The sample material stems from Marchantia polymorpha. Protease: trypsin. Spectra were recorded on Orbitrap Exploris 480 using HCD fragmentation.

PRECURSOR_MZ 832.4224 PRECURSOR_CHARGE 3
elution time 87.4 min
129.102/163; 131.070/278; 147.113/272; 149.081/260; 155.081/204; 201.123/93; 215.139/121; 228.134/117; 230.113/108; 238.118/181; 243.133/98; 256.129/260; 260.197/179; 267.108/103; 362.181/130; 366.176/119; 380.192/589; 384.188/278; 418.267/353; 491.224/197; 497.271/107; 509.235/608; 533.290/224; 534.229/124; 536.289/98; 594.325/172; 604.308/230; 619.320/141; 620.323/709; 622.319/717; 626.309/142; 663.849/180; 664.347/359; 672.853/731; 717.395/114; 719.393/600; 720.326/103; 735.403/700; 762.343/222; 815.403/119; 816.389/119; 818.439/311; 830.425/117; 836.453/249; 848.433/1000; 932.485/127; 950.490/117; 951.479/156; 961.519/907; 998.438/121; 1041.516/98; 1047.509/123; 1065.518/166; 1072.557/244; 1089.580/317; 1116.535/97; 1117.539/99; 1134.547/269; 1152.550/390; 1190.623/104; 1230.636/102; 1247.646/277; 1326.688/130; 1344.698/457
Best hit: ELHELLTNNSPGTQLEVSDGTLK (prob. 99%)
Modifications: none
Molecular formula: C106H175N29O40
Intensity explained: 79%
From protein: Uncharacterized protein (AXG93_773s1860, A0A176WCI0)
Location: 80-102
Observed mass: 2494.245 Da
Order not shown by the fragments: E1-L2, N9-S10, G20-T21
Fragment ions: 129.10: y1-H2O | 147.11: y1 | 155.08: int PG | 201.12: y4-NH3^2+ | 215.14: a2 | 230.11: int TQ | 238.12: int PGT-H2O | 243.13: b2 | 256.13: int PGT | 260.20: y2 | 267.11: int HE | 362.18: b3-H2O | 380.19: b3 | 384.19: int PGTQ | 418.27: y4 | 491.22: b4-H2O | 497.27: int PGTQL | 509.24: b4 | 533.29: y5 | 536.29: y10-H2O^2+ | 594.33: a5 | 604.31: b5-H2O | 620.32: y6 | 622.32: b5 | 663.85: y13-H2O^2+ | 672.85: y13^2+ | 717.40: b6-H2O | 719.39: y7 | 735.40: b6 | 818.44: b7-H2O | 836.45: b7 | 848.43: y8 | 932.49: b8-H2O | 950.49: b8 | 961.52: y9 | 1047.51: b9-NH3 | 1072.56: y10-NH3 | 1089.58: y10 | 1134.55: b10-NH3 | 1190.62: y11 | 1247.65: y12 | 1326.69: y13-H2O | 1344.70: y13